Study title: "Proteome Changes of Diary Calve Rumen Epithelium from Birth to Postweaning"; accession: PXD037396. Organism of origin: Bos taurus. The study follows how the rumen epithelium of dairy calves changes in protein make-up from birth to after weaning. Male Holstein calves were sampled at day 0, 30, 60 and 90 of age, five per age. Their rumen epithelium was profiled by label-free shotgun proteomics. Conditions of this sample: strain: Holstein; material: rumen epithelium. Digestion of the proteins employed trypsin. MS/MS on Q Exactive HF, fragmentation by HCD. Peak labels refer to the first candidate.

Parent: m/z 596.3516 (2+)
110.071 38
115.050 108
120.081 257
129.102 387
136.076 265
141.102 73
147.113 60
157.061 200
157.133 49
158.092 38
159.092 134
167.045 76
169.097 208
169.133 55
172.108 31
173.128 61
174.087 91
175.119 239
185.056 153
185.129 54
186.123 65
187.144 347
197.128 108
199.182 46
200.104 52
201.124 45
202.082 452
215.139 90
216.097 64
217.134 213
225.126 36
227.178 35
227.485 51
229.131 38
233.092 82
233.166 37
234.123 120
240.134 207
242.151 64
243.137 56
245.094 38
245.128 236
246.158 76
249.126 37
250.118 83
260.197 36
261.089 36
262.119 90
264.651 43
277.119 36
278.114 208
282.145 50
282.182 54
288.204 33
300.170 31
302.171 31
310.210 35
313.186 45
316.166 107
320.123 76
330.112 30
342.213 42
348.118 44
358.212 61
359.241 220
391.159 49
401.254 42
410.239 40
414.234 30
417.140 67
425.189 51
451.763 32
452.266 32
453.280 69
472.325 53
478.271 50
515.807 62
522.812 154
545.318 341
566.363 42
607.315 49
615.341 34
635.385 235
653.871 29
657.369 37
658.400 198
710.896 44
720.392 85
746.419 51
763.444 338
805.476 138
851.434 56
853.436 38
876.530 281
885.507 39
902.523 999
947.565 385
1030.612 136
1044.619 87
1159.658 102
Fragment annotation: 947.565 = y8 | 763.444 = y6 | 876.530 = y7 | 136.076 = imm Y | 120.081 = imm F | 175.119 = y1 | 245.128 = b2 | 635.385 = y5 | 359.241 = y3 | 217.134 = a2 | 522.812 = y9²⁺ | 316.166 = b3 | 1044.619 = y9 | 282.182 = internal-PAL | 472.325 = y4 | 746.419 = y6-NH3 | 313.186 = internal-ALQ | 342.213 = y3-NH3 | 410.239 = internal-PALQ | 158.092 = y1-NH3 | 288.204 = y2
Best match: FPALQYLALR
Probability correct: 0.99
PTMs: none
Chemical formula: C58H90N14O13
Precursor mass error: +6.3 ppm
Bond coverage: 9 of 9
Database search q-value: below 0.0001
Measured neutral mass: 1190.689 Da
Residues whose order the peaks leave open: none